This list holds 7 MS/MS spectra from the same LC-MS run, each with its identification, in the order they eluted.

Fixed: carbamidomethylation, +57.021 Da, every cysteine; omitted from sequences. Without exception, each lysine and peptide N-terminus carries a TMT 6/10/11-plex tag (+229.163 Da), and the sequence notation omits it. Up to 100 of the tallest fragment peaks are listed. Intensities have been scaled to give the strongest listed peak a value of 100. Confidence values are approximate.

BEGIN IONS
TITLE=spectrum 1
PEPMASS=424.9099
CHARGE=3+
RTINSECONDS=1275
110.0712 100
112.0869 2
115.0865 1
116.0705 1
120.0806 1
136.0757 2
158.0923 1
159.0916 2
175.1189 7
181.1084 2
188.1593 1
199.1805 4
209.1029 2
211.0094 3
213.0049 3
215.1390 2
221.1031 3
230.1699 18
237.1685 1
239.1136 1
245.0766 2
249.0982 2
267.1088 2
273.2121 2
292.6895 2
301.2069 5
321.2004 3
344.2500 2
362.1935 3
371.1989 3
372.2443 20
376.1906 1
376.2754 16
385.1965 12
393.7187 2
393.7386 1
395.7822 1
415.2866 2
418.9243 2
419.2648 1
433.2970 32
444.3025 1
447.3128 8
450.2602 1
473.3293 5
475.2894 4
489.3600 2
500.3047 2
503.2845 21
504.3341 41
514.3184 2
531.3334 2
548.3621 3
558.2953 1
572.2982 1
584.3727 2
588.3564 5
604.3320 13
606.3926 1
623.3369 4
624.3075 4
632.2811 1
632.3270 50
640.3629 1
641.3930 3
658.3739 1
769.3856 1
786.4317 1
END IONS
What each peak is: 376.2754 (y1), 433.2970 (y2), 504.3341 (y3), 641.3930 (y4), 321.2004 (y4++), 301.2069 (b1), 372.2443 (b2), 503.2845 (b3), 632.3270 (b4), 769.3856 (b5), 385.1965 (b5++), 415.2866 (y2-H2O), 376.1906 (b5-H2O++), 273.2121 (a1), 344.2500 (a2), 475.2894 (a3), 604.3320 (a4), 181.1084 (internal HA-CO), 209.1029 (internal HA), 239.1136 (internal EH-CO), 249.0982 (internal EH-H2O), 267.1088 (internal EH), 110.0712 (immonium H), 230.1699 (intact tag)
Top hit: AAMEHAGK, 99%
Chemical formula: C49[13C]8H95N13[15N]2O15S
Bonds covered: 7 of 7

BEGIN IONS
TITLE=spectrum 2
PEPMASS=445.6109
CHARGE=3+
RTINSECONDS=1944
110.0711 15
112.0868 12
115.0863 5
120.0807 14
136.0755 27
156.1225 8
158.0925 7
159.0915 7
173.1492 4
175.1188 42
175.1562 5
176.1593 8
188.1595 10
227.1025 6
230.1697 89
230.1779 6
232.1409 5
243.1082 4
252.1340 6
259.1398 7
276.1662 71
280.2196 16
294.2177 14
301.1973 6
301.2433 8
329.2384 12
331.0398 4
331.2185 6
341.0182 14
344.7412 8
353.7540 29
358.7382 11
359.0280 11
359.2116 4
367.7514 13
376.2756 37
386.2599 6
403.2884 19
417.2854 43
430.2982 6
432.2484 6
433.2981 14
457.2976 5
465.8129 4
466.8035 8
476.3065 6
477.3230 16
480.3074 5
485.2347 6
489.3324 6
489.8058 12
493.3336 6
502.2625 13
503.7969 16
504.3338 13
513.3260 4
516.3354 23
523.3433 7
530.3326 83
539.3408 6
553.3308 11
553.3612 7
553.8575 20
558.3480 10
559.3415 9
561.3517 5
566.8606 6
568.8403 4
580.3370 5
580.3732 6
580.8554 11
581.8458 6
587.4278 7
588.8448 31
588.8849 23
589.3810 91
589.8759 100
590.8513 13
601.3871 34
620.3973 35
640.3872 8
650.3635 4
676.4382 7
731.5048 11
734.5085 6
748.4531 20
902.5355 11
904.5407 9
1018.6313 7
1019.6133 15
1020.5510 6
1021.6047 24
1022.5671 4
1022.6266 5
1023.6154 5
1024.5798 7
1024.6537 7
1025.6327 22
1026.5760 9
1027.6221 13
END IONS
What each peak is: 175.1188 (y1), 276.1662 (y2), 502.2625 (y4), 503.7969 (y6++), 329.2384 (b1), 476.3065 (b2), 417.2854 (b3++), 465.8129 (b4++), 530.3326 (b5++), 580.8554 (b6++), 158.0925 (y1-NH3), 259.1398 (y2-NH3), 485.2347 (y4-NH3), 457.2976 (b4-NH3++), 301.2433 (a1), 112.0868 (immonium R-NH3), 120.0807 (immonium F), 230.1697 (intact tag)
Top hit: VFKPETR, 99%
Chemical formula: C56[13C]8H105N13[15N]2O15
Bonds covered: 6 of 6

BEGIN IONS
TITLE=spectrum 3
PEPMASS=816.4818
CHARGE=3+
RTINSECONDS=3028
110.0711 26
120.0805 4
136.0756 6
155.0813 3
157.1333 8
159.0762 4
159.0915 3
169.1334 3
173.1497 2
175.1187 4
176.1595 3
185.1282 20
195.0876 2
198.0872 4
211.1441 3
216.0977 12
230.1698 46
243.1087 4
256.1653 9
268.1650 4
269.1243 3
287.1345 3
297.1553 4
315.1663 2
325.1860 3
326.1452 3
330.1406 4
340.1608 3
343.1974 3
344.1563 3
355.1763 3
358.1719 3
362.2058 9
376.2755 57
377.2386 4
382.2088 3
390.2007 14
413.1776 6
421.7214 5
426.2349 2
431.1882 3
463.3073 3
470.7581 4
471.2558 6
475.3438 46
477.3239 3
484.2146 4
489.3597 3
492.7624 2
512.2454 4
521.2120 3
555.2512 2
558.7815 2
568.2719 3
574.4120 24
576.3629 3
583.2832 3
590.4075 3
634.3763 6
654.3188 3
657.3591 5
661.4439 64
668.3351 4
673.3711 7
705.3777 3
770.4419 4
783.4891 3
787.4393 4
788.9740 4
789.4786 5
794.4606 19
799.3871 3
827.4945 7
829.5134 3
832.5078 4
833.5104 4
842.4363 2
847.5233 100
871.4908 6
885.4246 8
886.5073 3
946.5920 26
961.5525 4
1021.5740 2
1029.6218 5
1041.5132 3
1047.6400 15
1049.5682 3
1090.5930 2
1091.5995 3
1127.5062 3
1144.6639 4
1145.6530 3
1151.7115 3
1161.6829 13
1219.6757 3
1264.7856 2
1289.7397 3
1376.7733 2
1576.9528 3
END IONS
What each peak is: 376.2755 (y1), 794.4606 (y5), 1151.7115 (y6), 576.3629 (y6++), 1576.9528 (y10), 788.9740 (y10++), 1029.6218 (y15++), 390.2007 (b1), 657.3591 (b4), 770.4419 (b5), 871.4908 (b6), 827.4945 (b11++), 362.2058 (a1), 136.0756 (immonium Y), 230.1698 (intact tag), 789.4786 (y10++ M+1)
Top hit: CPGLLTPSQIKPGTYK, 99%
Chemical formula: C103[13C]12H190N23[15N]3O29S
Bonds covered: 7 of 15

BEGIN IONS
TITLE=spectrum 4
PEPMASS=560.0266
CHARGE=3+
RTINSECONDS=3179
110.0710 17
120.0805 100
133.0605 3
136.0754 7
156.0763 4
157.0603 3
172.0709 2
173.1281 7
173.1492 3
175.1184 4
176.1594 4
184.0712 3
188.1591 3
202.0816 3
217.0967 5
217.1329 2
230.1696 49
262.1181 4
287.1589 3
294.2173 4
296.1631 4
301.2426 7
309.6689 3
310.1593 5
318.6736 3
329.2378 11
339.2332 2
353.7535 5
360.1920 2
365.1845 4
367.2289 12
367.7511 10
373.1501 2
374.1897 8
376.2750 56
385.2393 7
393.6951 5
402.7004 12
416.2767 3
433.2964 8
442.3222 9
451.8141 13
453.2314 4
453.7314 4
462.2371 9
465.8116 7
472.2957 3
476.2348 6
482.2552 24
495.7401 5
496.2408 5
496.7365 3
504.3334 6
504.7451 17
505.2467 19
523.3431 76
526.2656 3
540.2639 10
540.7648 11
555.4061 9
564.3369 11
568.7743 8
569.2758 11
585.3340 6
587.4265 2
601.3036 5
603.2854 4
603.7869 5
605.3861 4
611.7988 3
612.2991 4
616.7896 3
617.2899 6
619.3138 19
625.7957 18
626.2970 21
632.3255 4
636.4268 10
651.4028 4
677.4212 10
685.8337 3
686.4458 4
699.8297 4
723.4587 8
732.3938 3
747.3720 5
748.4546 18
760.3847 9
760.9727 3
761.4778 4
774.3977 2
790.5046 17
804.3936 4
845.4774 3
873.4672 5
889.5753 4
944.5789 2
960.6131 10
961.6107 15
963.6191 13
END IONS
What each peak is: 376.2750 (y1), 504.3334 (y2), 651.4028 (y3), 748.4546 (y4), 944.5789 (y6), 587.4265 (b1), 294.2173 (b1++), 367.7511 (b2++), 416.2767 (b3++), 465.8116 (b4++), 120.0805 (immonium F), 230.1696 (intact tag)
Top hit: KFPVPFQK, 99%
Chemical formula: C74[13C]12H135N14[15N]3O16
Bonds covered: 7 of 7

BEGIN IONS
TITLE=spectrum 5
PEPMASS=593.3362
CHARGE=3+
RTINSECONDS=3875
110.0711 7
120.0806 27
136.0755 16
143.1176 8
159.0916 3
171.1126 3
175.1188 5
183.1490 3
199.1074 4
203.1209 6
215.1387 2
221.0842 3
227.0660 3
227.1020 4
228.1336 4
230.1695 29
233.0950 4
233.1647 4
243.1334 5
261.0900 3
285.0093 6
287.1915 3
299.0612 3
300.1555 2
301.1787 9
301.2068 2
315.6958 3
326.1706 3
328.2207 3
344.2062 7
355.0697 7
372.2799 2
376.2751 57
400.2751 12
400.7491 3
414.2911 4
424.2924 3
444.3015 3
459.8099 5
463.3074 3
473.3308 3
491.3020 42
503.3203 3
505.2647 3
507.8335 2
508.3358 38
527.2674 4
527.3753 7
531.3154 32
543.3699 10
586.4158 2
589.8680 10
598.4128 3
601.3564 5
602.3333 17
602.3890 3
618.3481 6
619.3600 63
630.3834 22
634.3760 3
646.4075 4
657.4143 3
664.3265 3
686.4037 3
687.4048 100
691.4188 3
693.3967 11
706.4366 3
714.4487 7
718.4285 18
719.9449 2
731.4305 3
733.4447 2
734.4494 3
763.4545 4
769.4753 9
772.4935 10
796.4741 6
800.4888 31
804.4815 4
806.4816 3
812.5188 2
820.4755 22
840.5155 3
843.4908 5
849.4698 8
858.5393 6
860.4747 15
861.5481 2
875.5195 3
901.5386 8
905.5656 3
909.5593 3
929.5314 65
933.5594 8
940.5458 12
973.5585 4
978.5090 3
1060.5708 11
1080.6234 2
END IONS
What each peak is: 376.2751 (y1), 491.3020 (y2), 619.3600 (y3), 718.4285 (y4), 849.4698 (y5), 978.5090 (y6), 287.1915 (b1), 400.2751 (b2), 531.3154 (b3), 630.3834 (b4), 687.4048 (b5), 800.4888 (b6), 929.5314 (b7), 1060.5708 (b8), 602.3333 (y3-NH3), 301.1787 (y3-H2O++), 372.2799 (a2), 503.3203 (a3), 602.3890 (a4), 772.4935 (a6), 901.5386 (a7), 143.1176 (internal GI-CO), 171.1126 (internal GI), 215.1387 (internal IE-CO), 228.1336 (internal VQ), 233.0950 (internal EM-CO), 243.1334 (internal IE), 261.0900 (internal EM), 300.1555 (internal GIE), 230.1695 (intact tag)
Top hit: GLMVGIEMVQDK, 99%
Chemical formula: C72[13C]8H138N16[15N]2O22S2
Bonds covered: 11 of 11

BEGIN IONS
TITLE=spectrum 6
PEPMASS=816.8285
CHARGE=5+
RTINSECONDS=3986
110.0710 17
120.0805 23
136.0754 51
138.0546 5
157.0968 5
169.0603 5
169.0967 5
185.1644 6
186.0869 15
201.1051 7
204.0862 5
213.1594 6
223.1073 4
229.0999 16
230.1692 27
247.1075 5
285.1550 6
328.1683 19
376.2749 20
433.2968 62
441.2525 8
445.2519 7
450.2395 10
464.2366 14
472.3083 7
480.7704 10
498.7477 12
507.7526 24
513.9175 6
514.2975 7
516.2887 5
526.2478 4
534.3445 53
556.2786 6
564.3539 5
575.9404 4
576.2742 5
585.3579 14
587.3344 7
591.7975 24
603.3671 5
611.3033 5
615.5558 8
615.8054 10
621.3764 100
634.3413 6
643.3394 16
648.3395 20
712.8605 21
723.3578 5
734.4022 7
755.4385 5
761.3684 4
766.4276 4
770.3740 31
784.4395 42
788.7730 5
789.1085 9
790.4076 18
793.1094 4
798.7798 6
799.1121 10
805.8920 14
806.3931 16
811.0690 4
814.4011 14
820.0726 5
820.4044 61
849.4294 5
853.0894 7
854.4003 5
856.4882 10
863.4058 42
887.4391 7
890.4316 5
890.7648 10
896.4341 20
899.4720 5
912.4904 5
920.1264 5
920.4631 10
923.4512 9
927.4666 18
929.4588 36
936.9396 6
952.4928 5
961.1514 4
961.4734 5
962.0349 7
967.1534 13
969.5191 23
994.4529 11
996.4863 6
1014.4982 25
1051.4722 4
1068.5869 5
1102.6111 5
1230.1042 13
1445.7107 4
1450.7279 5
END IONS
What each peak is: 376.2749 (y1), 433.2968 (y2), 534.3445 (y3), 621.3764 (y4), 784.4395 (y5), 912.4904 (y6), 969.5191 (y7), 1068.5869 (y8), 514.2975 (b2), 643.3394 (b3), 790.4076 (b4), 927.4666 (b5), 464.2366 (b5++), 1014.4982 (b6), 507.7526 (b6++), 556.2786 (b7++), 591.7975 (b8++), 648.3395 (b9++), 712.8605 (b10++), 770.3740 (b11++), 513.9175 (b11+++), 805.8920 (b12++), 863.4058 (b13++), 575.9404 (b13+++), 936.9396 (b14++), 994.4529 (b15++), 1051.4722 (b16++), 1230.1042 (b17++), 820.4044 (b17+++), 896.4341 (b19+++), 929.4588 (b20+++), 967.1534 (b21+++), 603.3671 (y4-H2O), 766.4276 (y5-H2O), 952.4928 (y7-NH3), 996.4863 (b6-H2O), 498.7477 (b6-H2O++), 761.3684 (b11-H2O++), 854.4003 (b13-H2O++), 899.4720 (a5), 157.0968 (internal VG), 169.0967 (internal PA), 185.1644 (internal VL-CO), 186.0869 (internal GQ), 201.1051 (internal PM-CO), 213.1594 (internal VL), 229.0999 (internal PM), 285.1550 (internal VGQ), 328.1683 (internal PMV), 441.2525 (internal PMVL), 472.3083 (internal NK), 526.2478 (internal PALED), 587.3344 (internal DNK), 734.4022 (internal FDNK), 110.0710 (immonium H), 120.0805 (immonium F), 136.0754 (immonium Y), 230.1692 (intact tag), 576.2742 (b13+++ M+1), 806.3931 (b12++ M+1)
Top hit: FHEFHSPALEDADFDNKPMVLLVGQYSTGK, 99%
Chemical formula: C178[13C]12H286N41[15N]3O53S
Bonds covered: 27 of 29

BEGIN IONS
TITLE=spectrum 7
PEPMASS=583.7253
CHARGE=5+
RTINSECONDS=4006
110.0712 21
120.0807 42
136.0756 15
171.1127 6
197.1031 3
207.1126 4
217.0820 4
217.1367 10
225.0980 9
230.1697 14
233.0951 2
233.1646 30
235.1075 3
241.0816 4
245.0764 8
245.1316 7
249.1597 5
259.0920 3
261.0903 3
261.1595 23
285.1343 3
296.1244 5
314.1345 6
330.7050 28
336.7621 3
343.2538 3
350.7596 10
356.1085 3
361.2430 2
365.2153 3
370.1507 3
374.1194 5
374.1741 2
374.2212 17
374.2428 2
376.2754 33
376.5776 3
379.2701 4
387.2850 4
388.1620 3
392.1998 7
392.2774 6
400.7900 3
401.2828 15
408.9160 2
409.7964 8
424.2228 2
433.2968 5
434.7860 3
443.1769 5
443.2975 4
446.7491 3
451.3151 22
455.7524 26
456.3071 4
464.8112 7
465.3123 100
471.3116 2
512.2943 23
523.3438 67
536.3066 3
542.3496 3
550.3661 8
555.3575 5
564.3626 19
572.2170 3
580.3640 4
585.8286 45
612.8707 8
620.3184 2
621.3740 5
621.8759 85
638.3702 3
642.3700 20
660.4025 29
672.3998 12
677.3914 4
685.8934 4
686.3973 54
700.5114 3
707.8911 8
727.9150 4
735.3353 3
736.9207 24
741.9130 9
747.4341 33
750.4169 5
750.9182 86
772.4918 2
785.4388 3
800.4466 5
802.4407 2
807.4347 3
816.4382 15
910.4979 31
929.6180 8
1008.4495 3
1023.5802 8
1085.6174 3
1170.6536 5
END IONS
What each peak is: 376.2754 (y1), 523.3438 (y2), 660.4025 (y3), 330.7050 (y3++), 747.4341 (y4), 374.2212 (y4++), 910.4979 (y5), 455.7524 (y5++), 1023.5802 (y6), 512.2943 (y6++), 1170.6536 (y7), 585.8286 (y7++), 642.3700 (y8++), 707.8911 (y9++), 343.2538 (b1), 700.5114 (b2), 350.7596 (b2++), 401.2828 (b3++), 929.6180 (b4), 465.3123 (b4++), 564.3626 (b6++), 621.8759 (b7++), 686.3973 (b8++), 750.9182 (b9++), 816.4382 (b10++), 365.2153 (y4-H2O++), 446.7491 (y5-H2O++), 392.2774 (b3-H2O++), 456.3071 (b4-H2O++), 555.3575 (b6-H2O++), 612.8707 (b7-H2O++), 677.3914 (b8-H2O++), 741.9130 (b9-H2O++), 807.4347 (b10-H2O++), 197.1031 (internal SH-CO), 217.0820 (internal TD), 217.1367 (internal ML-CO), 225.0980 (internal SH), 233.0951 (internal EM-CO), 233.1646 (internal LF-CO), 241.0816 (internal EE-H2O), 245.0764 (internal DE), 245.1316 (internal ML), 259.0920 (internal EE), 261.0903 (internal EM), 261.1595 (internal LF), 285.1343 (internal HF), 296.1244 (internal PTD-H2O), 314.1345 (internal PTD), 356.1085 (internal DEE-H2O), 370.1507 (internal YSH-H2O), 374.1194 (internal DEE), 374.1741 (internal EML), 374.2428 (internal LFI), 388.1620 (internal YSH), 392.1998 (internal MLF), 424.2228 (internal FIY), 443.1769 (internal PTDE), 572.2170 (internal PTDEE), 110.0712 (immonium H), 120.0807 (immonium F), 136.0756 (immonium Y), 230.1697 (intact tag)
Top hit: LKTQPTDEEMLFIYSHFK, 99%
Chemical formula: C127[13C]12H215N26[15N]3O36S
Bonds covered: 16 of 17

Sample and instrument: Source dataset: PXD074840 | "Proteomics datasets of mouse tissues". The biological material was derived from Mus musculus. Tissue-resolved proteome and N-glycoproteome atlas of adult male and female C57BL/6N mice across many tissues. Each tissue was analysed as a TMT 11-plex set of five males and five females plus a pooled reference. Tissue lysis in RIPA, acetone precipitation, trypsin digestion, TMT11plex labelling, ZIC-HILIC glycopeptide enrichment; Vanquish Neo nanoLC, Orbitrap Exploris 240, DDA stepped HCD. Proteins were subjected to digestion with trypsin. Measured on Orbitrap Exploris 240 (HCD).